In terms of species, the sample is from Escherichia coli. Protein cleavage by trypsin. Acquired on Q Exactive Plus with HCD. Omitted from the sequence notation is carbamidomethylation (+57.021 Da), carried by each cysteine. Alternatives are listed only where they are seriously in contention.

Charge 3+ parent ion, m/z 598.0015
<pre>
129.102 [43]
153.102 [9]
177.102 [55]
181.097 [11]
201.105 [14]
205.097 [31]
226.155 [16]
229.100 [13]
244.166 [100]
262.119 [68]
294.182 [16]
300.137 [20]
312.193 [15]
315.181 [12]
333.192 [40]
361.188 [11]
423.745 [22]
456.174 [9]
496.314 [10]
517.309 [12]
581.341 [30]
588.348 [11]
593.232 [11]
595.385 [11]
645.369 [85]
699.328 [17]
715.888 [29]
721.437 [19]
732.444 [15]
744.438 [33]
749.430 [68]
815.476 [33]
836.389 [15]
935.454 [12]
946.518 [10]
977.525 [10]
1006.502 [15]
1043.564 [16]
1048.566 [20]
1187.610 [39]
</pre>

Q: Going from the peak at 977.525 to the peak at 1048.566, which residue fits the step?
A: The spacing comes out at 71.041. That corresponds to alanine (A), residue mass 71.037.

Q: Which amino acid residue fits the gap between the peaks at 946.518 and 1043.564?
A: The gap comes to 97.046. The residue that fits is proline (P), residue mass 97.053.

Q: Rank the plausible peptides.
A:
1) DRLPVPAPMAVGAIQTR | 99%

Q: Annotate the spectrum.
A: 294.182 is internal PVP, 300.137 is internal APM, 423.745 is b8 2+, 517.309 is y4, 581.341 is b5, 588.348 is y5, 645.369 is y6, 721.437 is a7, 744.438 is y7, 749.430 is b7, 815.476 is y8, 946.518 is y9, 977.525 is b9, 1043.564 is y10, 1048.566 is b10
Apparently also in the isolation window: GFGVPTLIAVHPENDPK, charge 3, m/z 597.65; its peaks: 205.097 is b2, 244.166 is y2, 262.119 is b3, 361.188 is b4, 699.328 is y6, 836.389 is y7, 935.454 is y8, 1006.502 is y9